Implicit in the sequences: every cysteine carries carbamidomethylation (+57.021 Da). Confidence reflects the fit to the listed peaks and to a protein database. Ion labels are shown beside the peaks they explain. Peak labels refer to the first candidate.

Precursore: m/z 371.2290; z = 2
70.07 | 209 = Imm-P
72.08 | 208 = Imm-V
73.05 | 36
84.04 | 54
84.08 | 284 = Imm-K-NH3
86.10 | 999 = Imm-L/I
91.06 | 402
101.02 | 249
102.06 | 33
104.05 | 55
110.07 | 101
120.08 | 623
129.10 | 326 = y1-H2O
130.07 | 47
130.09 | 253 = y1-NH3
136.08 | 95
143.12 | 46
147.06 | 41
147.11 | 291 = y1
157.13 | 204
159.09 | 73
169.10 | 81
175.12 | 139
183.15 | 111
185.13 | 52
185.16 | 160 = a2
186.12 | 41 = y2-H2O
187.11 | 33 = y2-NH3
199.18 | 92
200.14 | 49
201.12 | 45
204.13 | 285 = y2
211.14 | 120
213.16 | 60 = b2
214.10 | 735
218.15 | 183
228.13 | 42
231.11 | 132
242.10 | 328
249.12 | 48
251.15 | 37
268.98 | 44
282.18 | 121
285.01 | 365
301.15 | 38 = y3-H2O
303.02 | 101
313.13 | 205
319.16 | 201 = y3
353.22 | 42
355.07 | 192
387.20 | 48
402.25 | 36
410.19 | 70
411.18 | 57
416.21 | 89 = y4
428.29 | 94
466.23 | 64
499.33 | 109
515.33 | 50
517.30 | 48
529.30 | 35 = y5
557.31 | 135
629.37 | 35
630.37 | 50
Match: VLLPDGK [almost certain]
Mods: none
Monoisotopic mass: 740.4432 Da
Error: +0.3 ppm
Share of listed intensity explained: 36%
Backbone bonds with an ion: 5 of 6
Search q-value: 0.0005
Source protein: Pro-epidermal growth factor (EGF, P01133)
Location: 387-393
Taxon: Homo sapiens
Cleavage: one end was not made by the enzyme
Residues whose order the peaks leave open: V1-L2

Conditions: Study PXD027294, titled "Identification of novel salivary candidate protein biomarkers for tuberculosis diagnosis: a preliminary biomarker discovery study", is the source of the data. The sample under study is from Homo sapiens. Enzymatic digestion was performed using trypsin. Acquisition: HCD on Q Exactive.